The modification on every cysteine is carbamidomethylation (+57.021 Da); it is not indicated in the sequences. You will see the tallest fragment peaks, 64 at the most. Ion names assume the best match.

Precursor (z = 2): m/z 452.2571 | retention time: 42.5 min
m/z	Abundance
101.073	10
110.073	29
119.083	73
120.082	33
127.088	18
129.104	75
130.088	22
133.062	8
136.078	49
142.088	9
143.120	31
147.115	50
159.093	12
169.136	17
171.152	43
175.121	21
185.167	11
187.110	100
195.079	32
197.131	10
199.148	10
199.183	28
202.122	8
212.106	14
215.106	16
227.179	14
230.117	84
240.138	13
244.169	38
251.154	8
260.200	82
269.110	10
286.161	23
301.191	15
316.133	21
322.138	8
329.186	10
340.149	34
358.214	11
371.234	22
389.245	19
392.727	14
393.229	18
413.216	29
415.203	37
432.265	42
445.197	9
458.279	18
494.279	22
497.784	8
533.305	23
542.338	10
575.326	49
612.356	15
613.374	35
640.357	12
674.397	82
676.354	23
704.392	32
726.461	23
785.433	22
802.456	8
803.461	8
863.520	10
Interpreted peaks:
* 101.073 = imm(Q)
* 129.104 = y_1-H2O
* 130.088 = y_1-NH3
* 147.115 = y_1
* 159.093 = imm(W)
* 202.122 = a_2
* 212.106 = b_2-H2O
* 230.117 = b_2
* 260.200 = y_2
* 301.191 = a_3
* 329.186 = b_3
* 371.234 = y_3-H2O
* 389.245 = y_3
* 392.727 = y_6-H2O²⁺
* 415.203 = int VWE
* 575.326 = y_4
* 674.397 = y_5
* 785.433 = y_6-NH3
* 802.456 = y_6
* 803.461 = y_6 isotope
Suggested sequence: TQVWEIK
Confidence in the match: high
PTMs: none
Monoisotopic mass: 902.4862 Da
Precursor error: +14.9 ppm
Bonds covered: 6 of 6
Species: Carnobacterium maltaromaticum
Residues whose order the peaks leave open: none

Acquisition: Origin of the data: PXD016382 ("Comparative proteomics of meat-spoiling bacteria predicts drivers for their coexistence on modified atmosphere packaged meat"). Conditions of this sample: material: bacterial cells; medium: meat simulation medium; time: exponential growth phase. Proteins were subjected to digestion with trypsin. The measurements used Q Exactive HF-X as the mass spectrometer and HCD for fragmentation.